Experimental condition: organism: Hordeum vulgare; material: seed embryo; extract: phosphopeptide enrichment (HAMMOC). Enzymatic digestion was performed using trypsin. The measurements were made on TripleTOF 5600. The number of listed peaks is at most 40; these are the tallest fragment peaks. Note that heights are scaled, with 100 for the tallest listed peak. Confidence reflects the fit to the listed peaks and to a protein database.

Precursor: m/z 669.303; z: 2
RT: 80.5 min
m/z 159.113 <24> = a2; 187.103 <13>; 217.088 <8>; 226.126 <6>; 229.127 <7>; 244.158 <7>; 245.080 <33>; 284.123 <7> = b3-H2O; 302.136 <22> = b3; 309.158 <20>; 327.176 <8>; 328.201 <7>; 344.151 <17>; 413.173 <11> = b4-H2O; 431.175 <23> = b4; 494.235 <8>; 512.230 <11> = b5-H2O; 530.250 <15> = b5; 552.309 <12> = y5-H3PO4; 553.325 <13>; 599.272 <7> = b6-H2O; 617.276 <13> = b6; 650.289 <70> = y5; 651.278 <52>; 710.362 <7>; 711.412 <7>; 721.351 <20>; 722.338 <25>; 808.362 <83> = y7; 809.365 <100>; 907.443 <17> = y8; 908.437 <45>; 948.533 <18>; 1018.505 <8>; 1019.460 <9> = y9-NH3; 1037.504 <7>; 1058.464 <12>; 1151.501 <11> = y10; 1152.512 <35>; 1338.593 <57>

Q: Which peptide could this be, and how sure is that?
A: SVDEVSAPQT[Phospho]PK
P(correct): 99%

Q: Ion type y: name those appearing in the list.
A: y5, y7, y8 and y10.

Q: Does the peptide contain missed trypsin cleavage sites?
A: It has none.

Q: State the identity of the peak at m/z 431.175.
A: That peak, m/z 431.175, is b4: the first 4 residues (SVDE), charge 1+.